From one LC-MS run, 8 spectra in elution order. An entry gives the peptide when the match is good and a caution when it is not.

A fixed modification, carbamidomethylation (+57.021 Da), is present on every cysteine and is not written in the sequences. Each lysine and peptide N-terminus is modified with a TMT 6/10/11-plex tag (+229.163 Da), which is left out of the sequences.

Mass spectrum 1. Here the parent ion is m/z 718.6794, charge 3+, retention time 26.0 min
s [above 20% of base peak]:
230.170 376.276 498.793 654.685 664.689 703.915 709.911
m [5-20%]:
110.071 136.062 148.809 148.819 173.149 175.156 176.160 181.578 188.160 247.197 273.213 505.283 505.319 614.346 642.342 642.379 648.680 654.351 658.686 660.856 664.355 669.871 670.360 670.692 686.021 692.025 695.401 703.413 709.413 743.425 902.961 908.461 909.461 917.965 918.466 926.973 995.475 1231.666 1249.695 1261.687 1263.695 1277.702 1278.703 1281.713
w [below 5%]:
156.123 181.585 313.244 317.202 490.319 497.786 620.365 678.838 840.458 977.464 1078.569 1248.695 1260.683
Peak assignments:
immonium H: 110.071
intact tag: 230.170
b1: 317.202
y1: 376.276
y6++: 498.793
b3: 505.283
y2: 505.319
a4: 614.346
b4: 642.342
y3: 642.379
y4: 743.425
Proposed peptide: SSTHM(ox)NSS(ph)PRTHEK with an M+1 precursor
Conf.: 80%
Other contenders: SSTHM(ox)NS(ph)SPRTHEK with an M+1 precursor - 10%
The site of the modification is ambiguous.

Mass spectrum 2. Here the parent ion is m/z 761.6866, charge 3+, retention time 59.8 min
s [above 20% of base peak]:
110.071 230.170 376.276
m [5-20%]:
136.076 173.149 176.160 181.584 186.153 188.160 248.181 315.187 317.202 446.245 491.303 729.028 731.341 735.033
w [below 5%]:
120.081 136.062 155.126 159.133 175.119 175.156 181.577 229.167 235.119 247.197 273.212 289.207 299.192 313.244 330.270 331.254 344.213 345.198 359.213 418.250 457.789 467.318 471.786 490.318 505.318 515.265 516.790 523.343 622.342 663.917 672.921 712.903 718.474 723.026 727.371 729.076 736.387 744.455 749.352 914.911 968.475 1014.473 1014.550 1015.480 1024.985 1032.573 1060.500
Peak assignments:
intact tag: 230.170
a1: 289.207
b1: 317.202
y1: 376.276
a2: 418.250
b2: 446.245
y2: 491.303
b3-H3PO4: 515.265
y3: 622.342
y10++: 727.371
b5-H3PO4: 731.341
y4: 736.387
y6: 968.475
b8-H3PO4: 1060.500
Proposed peptide: SES(ph)TDVTERTMNMDK with an M+1 precursor
Conf.: 65%
Other contenders: SEST(ph)DVTERTMNMDK with an M+1 precursor - 20%; SESTDVT(ph)ERTMNMDK with an M+1 precursor - 10%
The site of the modification is ambiguous.

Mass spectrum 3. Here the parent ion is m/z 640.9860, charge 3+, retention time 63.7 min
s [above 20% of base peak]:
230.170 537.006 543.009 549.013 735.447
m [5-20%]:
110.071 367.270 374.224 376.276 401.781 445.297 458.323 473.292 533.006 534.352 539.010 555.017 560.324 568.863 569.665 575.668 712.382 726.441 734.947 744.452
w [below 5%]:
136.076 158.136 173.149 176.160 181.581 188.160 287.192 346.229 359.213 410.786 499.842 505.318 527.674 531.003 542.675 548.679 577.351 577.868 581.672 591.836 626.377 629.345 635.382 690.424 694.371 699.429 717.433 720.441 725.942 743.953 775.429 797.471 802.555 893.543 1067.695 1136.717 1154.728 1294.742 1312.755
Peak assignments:
intact tag: 230.170
b1: 287.192
a2: 346.229
y2++: 367.270
b2: 374.224
y1: 376.276
y3-H3PO4++: 401.781
a3: 445.297
y4-H3PO4++: 458.323
b3: 473.292
b4: 560.324
b5-H3PO4: 629.345
y3-H3PO4: 802.555
Proposed peptide: GSVSS(ph)T(ph)IS(ph)KK
Conf.: 95%
Precursor mass error: -1.0 ppm
Residues the ladder does not order: S5-S8

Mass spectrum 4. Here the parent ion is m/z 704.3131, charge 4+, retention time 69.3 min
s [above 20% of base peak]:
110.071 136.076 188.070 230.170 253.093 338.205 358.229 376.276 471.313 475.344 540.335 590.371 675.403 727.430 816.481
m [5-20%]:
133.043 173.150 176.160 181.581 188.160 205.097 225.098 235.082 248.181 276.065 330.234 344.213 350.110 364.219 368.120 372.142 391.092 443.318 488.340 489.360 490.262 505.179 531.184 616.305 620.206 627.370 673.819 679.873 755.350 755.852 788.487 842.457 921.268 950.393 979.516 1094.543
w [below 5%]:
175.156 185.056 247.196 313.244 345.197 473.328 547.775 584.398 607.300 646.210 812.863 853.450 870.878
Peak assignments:
immonium H: 110.071
immonium C(cam): 133.043
immonium Y: 136.076
DH-CO internal: 225.098
intact tag: 230.170
DH internal: 253.093
CD internal: 276.065
a1: 330.234
b1: 358.229
y4++: 364.219
DHD internal: 368.120
y1: 376.276
CDD internal: 391.092
a2: 443.318
b2: 471.313
y2: 475.344
y6++: 490.262
DHDH internal: 505.179
DYDH internal: 531.184
b3-H3PO4: 540.335
y7++: 547.775
y3: 590.371
y8-H2O++: 607.300
y8++: 616.305
y9++: 673.819
y4: 727.430
y10++: 755.350
y10++ iso1: 755.852
y11++: 812.863
b5-H3PO4: 816.481
y5: 842.457
y13++: 950.393
y6: 979.516
y7: 1094.543
Proposed peptide: QIS(ph)YLCDDYDHDHDHDVK with an M+1 precursor
Conf.: 98%
Residues the ladder does not order: S3-L5, C6-D7

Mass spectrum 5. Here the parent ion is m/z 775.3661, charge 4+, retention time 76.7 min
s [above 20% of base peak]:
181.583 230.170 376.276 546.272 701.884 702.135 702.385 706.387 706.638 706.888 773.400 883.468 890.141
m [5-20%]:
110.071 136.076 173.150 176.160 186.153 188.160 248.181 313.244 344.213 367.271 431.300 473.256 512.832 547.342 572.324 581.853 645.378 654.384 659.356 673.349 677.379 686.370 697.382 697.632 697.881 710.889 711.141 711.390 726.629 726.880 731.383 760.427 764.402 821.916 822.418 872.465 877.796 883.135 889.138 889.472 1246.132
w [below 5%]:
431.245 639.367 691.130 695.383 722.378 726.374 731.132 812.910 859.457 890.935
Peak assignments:
immonium Y: 136.076
intact tag: 230.170
b1: 344.213
y2++: 367.271
y1: 376.276
b2: 431.245
y3++: 431.300
y4++: 512.832
b3: 546.272
y5-H3PO4++: 547.342
b4: 659.356
b10++: 673.349
b12-H3PO4++: 764.402
b5: 773.400
b13-H3PO4++: 821.916
b13-H3PO4++ iso1: 822.418
b6: 872.465
Proposed peptide: NSDINVTTRDLS(ph)DS(ph)S(ph)YQKK
Conf.: 90%
Precursor mass error: -0.9 ppm
Residues the ladder does not order: T7-D10, L11-S15

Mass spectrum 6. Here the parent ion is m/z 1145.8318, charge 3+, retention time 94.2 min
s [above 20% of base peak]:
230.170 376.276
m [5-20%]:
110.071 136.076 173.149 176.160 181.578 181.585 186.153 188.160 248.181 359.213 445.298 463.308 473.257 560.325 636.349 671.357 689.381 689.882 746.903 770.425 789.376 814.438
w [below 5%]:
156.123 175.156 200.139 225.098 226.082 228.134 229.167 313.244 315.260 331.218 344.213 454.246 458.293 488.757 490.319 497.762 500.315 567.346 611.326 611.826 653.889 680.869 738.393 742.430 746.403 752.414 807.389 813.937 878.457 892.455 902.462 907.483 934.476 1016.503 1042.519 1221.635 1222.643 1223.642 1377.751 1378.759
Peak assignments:
immonium Y: 136.076
intact tag: 230.170
b1: 344.213
y1: 376.276
y2-H2O: 445.298
y2: 463.308
b2: 500.315
y3-H2O: 560.325
b5++: 567.346
b7-NH3++: 680.869
b7++: 689.381
b7++ iso1: 689.882
b8++: 746.403
b8++ iso1: 746.903
y5-H3PO4: 807.389
b10++: 892.455
b7: 1377.751
b7 iso1: 1378.759
Proposed peptide: NRKFEEDNYETS(ph)T(ph)ANIS(ph)CDSK
Conf.: 20%
Other contenders: NRKFEEDNYET(ph)S(ph)TANIS(ph)CDSK - 15%; NRKFEEDNYETS(ph)T(ph)ANISCDS(ph)K - 10%; NRKFEEDNYET(ph)ST(ph)ANIS(ph)CDSK - 10%
The site of the modification is ambiguous.

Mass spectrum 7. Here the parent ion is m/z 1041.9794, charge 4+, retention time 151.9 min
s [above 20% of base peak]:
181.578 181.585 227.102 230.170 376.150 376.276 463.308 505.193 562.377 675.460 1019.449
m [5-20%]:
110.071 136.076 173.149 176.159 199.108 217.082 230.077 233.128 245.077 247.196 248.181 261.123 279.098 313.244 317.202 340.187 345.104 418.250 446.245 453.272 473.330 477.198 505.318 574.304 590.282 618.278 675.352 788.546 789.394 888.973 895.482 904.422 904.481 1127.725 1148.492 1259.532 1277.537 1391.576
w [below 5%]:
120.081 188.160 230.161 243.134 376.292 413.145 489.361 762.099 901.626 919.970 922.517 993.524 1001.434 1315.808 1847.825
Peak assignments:
immonium Y: 136.076
TP internal: 199.108
DT internal: 217.082
PE internal: 227.102
ND internal: 230.077
intact tag: 230.170
PY-CO internal: 233.128
EI internal: 243.134
DE internal: 245.077
PY internal: 261.123
YD internal: 279.098
b1: 317.202
PEI internal: 340.187
NDD internal: 345.104
PYD internal: 376.150
y1: 376.276
a2: 418.250
b2: 446.245
PEIL internal: 453.272
y2: 463.308
PYDE internal: 505.193
y3: 562.377
b3: 574.304
PYDEI internal: 618.278
b4: 675.352
y4: 675.460
y5: 788.546
b5: 789.394
y6: 901.626
b6: 904.422
b7-H2O: 1001.434
b7: 1019.449
y8: 1127.725
b8: 1148.492
b9-H2O: 1259.532
b9: 1277.537
y10: 1315.808
b10: 1391.576
Proposed peptide: SEQTNDDEENS(ph)DTDNDLPYDEISTPEILLVSK with an M+1 precursor
Conf.: 40%
Other contenders: SEQTNDDEENSDT(ph)DNDLPYDEISTPEILLVSK with an M+1 precursor - 30%; SEQTNDDEENSDTDNDLPYDEIST(ph)PEILLVSK with an M+1 precursor - 10%; SEQTNDDEENSDTDNDLPY(ph)DEISTPEILLVSK with an M+1 precursor - 10%
The site of the modification is ambiguous.

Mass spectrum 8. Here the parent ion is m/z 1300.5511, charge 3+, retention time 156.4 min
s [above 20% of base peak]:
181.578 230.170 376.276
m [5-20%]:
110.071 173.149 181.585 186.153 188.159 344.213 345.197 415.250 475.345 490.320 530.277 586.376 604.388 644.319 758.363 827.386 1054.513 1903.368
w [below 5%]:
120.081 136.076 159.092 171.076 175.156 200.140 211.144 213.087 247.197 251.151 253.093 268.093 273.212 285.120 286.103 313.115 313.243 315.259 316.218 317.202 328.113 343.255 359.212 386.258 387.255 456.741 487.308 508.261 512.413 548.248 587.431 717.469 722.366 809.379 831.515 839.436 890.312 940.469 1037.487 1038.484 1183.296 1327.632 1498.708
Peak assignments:
immonium F: 120.081
immonium W: 159.092
intact tag: 230.170
a1: 316.218
b1: 344.213
y1: 376.276
a2: 387.255
b2: 415.250
y2: 475.345
b3: 530.277
y3-H2O: 586.376
y3: 604.388
b4: 644.319
y4: 717.469
b5: 758.363
b6-H3PO4: 827.386
y5: 831.515
b7-H3PO4: 940.469
b8-H3PO4: 1054.513
b10-H3PO4: 1327.632
Proposed peptide: NADNNS(ph)LNWSTSNINTECNS(ph)EFS(ph)NIEVK
Conf.: 20%
Other contenders: NADNNS(ph)LNWSTS(ph)NINTECNSEFS(ph)NIEVK - 15%; NADNNS(ph)LNWSTSNINT(ph)ECNSEFS(ph)NIEVK - 10%; NADNNS(ph)LNWST(ph)SNINTECNSEFS(ph)NIEVK - 10%
The site of the modification is ambiguous.

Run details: This sample is of Plasmodium falciparum 3D7 origin. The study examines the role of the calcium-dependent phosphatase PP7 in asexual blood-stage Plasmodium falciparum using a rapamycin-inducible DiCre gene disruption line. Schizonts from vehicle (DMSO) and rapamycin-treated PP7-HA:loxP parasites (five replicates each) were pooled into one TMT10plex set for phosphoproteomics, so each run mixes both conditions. The sample: strain: 3D7 DiCre PP7-HA:loxP; material: schizonts (saponin-lysed parasite pellet); medium: RPMI 1640 with Albumax II in human erythrocytes; extract: SMOAC phosphopeptide enrichment, basic reversed-phase fractionation; tmt channels: vehicle (DMSO) vs rapamycin-induced PP7 disruption, 5 each; fraction: fraction 4. Enzymatic digestion was performed using trypsin. Fragment spectra were generated by HCD and measured on Orbitrap Eclipse.